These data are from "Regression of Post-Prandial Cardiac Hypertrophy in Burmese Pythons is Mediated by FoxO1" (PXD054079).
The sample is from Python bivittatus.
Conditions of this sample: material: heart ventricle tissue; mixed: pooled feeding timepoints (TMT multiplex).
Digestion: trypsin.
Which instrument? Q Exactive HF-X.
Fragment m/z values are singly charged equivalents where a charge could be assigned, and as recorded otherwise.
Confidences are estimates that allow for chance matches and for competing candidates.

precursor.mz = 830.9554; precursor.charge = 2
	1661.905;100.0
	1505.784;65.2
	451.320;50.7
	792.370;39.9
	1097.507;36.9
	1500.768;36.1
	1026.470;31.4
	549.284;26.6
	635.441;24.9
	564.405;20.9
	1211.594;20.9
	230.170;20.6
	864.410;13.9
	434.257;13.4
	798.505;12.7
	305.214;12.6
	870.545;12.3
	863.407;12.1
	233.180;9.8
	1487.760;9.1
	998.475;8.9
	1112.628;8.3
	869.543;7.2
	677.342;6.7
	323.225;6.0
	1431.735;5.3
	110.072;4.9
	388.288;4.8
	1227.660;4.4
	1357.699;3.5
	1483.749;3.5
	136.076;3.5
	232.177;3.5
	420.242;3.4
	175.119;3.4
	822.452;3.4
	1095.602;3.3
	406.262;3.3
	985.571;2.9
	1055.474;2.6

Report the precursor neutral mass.
Using (m/z − 1.00728) × 2, the mass is 1659.896 Da.

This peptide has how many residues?
9 amino acid residues.

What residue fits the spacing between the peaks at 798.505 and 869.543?
The interval measures 71.038 and matches alanine (A), residue mass 71.037.

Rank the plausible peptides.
{"[TMTpro]-EDQDAYAIK[TMTpro]": 0.99}

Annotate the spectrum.
imm. Y: 136.08
intact tag: 305.21
a1: 406.26
b1: 434.26
y1: 451.32
b2: 549.28
y2: 564.41
y3: 635.44
b3: 677.34
b4: 792.37
y4: 798.51
b5: 863.41
y5: 869.54
a6: 998.48
b6: 1026.47
y7-NH3: 1095.60
b7: 1097.51
y7: 1112.63
y8: 1227.66

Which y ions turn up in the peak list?
y1, y2, y3, y4, y5, y7 and y8.